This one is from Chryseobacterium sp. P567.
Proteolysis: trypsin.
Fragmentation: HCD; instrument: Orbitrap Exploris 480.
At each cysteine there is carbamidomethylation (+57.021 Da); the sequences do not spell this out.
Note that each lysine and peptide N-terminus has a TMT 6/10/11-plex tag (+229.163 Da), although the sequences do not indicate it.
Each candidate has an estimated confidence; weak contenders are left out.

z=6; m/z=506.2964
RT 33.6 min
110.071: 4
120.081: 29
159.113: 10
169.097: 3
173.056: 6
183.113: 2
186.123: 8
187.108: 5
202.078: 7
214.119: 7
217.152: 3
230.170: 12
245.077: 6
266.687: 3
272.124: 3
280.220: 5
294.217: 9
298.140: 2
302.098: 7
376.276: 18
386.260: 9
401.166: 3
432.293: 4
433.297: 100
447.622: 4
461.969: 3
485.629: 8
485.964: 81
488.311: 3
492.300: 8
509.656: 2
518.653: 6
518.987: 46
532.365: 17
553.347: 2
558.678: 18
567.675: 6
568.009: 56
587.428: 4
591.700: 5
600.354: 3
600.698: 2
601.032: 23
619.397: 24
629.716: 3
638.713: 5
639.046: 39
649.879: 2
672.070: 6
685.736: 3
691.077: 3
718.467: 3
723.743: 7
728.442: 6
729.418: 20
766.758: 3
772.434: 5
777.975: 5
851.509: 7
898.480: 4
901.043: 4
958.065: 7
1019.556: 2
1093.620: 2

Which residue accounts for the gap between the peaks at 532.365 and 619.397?
The difference is 87.032, which corresponds to serine (S), residue mass 87.032.

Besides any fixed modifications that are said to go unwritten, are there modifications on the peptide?
None to report.

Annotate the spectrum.
  120.081 imm F
  159.113 internal VS-CO
  169.097 internal VS-H2O
  173.056 internal GD
  186.123 internal VN-CO
  187.108 internal VS
  214.119 internal VN
  217.152 y2(2+)
  230.170 tag ion
  245.077 internal DE
  266.687 y3(2+)
  272.124 internal VGD
  294.217 b1(2+)
  302.098 internal GDE
  376.276 y1
  386.260 b3(2+)
  401.166 internal VGDE
  433.297 y2
  447.622 b6(3+)
  485.964 b7(3+)
  492.300 b5(2+)
  518.987 b8(3+)
  532.365 y3
  568.009 b9(3+)
  587.428 b1
  601.032 b10(3+)
  619.397 y4
  639.046 b11(3+)
  672.070 b12(3+)
  691.077 b13(3+)
  718.467 y5
  728.442 b7(2+)
  729.418 b14(3+)
  772.434 b15(3+)
  777.975 b8(2+)
  851.509 b9(2+)
  901.043 b10(2+)
  958.065 b11(2+)
  1019.556 y8
  1093.620 b14(2+)

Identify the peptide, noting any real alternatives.
KPSPDKDVFVNVGDEVSVGK
ID confidence: secure

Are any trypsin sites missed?
1 (after K6).

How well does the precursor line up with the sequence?
With a calculated m/z of 506.2967, the error comes to -0.6 ppm.

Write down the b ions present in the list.
b1, b3, b5, b6, b7, b8, b9, b10, b11, b12, b13, b14 and b15.

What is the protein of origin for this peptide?
Biotin carboxyl carrier protein of acetyl-CoA carboxylase (accB, A0A5R9PQ07, Chryseobacterium indologenes), residues 96 to 115.